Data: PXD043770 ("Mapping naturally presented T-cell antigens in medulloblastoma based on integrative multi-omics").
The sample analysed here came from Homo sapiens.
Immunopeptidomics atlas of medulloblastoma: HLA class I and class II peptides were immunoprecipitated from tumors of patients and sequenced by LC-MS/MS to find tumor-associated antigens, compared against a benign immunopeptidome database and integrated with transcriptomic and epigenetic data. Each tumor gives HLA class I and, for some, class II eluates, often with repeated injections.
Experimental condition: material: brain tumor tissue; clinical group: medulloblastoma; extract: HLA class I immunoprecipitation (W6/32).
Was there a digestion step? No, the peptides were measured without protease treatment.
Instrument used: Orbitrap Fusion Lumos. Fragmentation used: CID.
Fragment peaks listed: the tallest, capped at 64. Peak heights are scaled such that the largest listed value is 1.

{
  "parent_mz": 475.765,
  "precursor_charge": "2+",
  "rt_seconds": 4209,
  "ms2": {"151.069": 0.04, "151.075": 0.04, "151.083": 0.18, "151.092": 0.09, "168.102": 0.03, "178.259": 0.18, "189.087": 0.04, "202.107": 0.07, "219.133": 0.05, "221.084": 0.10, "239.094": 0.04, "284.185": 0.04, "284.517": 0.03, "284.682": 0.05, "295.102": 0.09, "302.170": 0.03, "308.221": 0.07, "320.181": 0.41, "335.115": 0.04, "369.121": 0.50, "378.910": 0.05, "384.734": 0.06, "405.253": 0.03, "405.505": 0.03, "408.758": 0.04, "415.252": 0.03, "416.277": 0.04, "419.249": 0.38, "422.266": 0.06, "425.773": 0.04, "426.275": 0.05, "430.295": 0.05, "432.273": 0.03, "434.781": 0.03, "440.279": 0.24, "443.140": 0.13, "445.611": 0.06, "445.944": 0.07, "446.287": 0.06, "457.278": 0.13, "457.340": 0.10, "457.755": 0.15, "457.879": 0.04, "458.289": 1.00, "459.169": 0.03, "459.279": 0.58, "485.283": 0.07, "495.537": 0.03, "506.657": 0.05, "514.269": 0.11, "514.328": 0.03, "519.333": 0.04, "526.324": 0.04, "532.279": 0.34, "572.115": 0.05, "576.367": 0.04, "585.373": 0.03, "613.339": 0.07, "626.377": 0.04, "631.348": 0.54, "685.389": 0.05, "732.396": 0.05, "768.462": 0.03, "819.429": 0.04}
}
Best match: GLM(+15.99)TIVTSL - 0.50; else ISSLMVTSL - 0.30; else LVTSMVTSL - 0.15
Another sequence also explains some of the peaks.
Neutral mass: 949.515 Da
Fragment matches for the first candidate: y2 (219.133); y3 (320.181); y4 (419.249); b5 (532.279); b6 (631.348); b7 (732.396); b8 (819.429); y3-H2O (302.170); y5-H2O (514.328); b5-H2O (514.269); b6-H2O (613.339); internal TIVT (415.252)